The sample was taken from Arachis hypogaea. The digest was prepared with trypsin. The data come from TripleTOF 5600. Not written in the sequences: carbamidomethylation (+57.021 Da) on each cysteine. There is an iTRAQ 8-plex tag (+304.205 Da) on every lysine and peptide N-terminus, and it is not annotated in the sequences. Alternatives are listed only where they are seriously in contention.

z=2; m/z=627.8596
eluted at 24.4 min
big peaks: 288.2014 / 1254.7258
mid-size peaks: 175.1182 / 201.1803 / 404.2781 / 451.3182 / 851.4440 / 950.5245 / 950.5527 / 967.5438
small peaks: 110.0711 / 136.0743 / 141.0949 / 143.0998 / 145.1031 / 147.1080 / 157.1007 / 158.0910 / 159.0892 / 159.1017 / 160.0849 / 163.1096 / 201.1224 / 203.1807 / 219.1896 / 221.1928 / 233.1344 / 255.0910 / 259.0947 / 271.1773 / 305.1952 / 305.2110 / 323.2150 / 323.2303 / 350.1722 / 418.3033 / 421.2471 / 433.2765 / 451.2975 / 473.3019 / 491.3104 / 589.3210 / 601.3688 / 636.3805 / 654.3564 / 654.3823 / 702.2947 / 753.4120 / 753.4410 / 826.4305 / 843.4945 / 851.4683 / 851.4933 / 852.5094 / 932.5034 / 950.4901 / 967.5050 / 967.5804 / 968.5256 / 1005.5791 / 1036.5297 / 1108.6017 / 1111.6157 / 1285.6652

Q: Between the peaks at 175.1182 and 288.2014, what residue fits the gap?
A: The step is 113.0832; leucine or isoleucine (L/I) has residue mass 113.0841 and matches it.

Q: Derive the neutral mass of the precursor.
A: 1253.705 Da, found by subtracting 1.00728 from the m/z and multiplying the difference by 2.

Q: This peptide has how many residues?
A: Its length is 8 residues.

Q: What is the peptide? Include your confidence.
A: VSYVVDLR
Probability: 99%

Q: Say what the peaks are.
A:
1254.7258	p
288.2014	y2
404.2781	b1
967.5438	b6
175.1182	y1
136.0743	imm Y
305.2110	cleaved tag
654.3823	b3
271.1773	y2-NH3
491.3104	b2
851.4683	y7
350.1722	int(SYV)
158.0910	y1-NH3
852.5094	b5
473.3019	b2-H2O
753.4410	b4
601.3688	y5

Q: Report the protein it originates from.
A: Legume lectin domain-containing protein (Ahy_A09g041438, A0A445BCR7), residues 226 to 233 (shared; other genes: 1).

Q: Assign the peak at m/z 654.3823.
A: m/z 654.3823, ion b3, the first 3 residues (VSY), charge 1+.

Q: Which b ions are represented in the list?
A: b1, b2, b3, b4, b5 and b6.